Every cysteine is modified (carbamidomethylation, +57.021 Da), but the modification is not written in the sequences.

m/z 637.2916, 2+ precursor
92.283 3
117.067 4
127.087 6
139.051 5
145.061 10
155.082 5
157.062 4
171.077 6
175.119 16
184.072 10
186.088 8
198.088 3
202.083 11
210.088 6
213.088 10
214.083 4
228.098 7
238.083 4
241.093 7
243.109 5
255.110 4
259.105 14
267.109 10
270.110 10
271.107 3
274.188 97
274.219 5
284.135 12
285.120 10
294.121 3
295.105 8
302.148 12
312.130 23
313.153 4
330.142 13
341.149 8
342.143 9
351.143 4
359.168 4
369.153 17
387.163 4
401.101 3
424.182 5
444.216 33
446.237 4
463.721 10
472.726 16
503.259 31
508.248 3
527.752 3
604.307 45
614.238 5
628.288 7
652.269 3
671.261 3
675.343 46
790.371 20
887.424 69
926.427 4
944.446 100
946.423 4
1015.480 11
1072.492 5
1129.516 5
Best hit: GSGGAGPDATGGDVR 99%
Calculated mass: 1272.5695 Da
Error: -0.6 ppm
Explained intensity: 84%
Bonds covered: 12 of 14
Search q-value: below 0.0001
From protein: RRM domain-containing protein (FUG_LOCUS257876, A0A4E9DWL7)
Location: 174-188
Order taken from the database: G1-S2, G12-D13
What each peak is: y1 (175.12), y2 (274.19), y4 (446.24), y5 (503.26), y6 (604.31), y7 (675.34), y8 (790.37), y9 (887.42), y9^2 (444.22), y10 (944.45), y10^2 (472.73), y11 (1015.48), y11^2 (508.25), y13 (1129.52), b2 (145.06), b3 (202.08), b4 (259.11), b5 (330.14), b6 (387.16), y10-H2O (926.43), y10-H2O^2 (463.72), y12-H2O^2 (527.75), b3-H2O (184.07), b4-H2O (241.09), b5-H2O (312.13), b6-H2O (369.15), b9-H2O (652.27), a2 (117.07), a5 (302.15), a6 (359.17), precursor-H2O^2 (628.29), GP-CO internal (127.09), GP internal (155.08), GGA internal (186.09), PD internal (213.09), GGAG internal (243.11), GPD internal (270.11), AGPD internal (341.15)

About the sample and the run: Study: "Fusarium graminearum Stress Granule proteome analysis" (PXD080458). Derived from Fusarium graminearum. Conditions of this sample: extract: stress granule-enriched fraction. Proteolysis: trypsin. The instrument was Q Exactive.